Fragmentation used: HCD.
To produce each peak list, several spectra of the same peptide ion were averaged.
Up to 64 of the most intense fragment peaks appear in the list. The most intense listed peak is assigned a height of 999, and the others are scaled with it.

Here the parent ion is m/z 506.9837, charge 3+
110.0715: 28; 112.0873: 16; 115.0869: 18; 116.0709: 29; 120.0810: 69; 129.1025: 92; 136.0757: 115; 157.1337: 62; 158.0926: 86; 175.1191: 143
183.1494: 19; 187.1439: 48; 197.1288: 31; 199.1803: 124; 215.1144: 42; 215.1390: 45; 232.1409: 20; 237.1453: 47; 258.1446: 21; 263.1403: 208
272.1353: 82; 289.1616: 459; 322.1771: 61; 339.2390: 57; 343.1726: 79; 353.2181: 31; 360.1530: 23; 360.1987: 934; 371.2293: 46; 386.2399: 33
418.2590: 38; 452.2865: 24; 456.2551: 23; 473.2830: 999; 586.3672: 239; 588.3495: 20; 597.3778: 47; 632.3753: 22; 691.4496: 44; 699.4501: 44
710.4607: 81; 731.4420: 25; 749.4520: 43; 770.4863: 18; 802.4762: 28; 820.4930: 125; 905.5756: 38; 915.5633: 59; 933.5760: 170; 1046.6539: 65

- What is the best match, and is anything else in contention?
  1) Q(pyro)LPLKSVALILAGGR, probability 99%

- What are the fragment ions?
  {"R-NH3 immonium": 112.0873, "y1-NH3": 158.0926, "y1": 175.1191, "a2": 197.1288, "y2-NH3": 215.1144, "y2": 232.1409, "y5^2+": 237.1453, "int(SVA)": 258.1446, "y3-NH3": 272.1353, "y3": 289.1616, "b3": 322.1771, "int(PLK)": 339.2390, "y4-NH3": 343.1726, "y4": 360.1987, "int(SVAL)": 371.2293, "int(KSVA)": 386.2399, "y5-NH3": 456.2551, "y5": 473.2830, "y6": 586.3672, "b6-H2O": 632.3753, "y7": 699.4501, "b7-H2O": 731.4420, "b7": 749.4520, "y8": 770.4863, "b8-H2O": 802.4762, "b8": 820.4930, "a9": 905.5756, "b9-H2O": 915.5633, "b9": 933.5760, "b10": 1046.6539}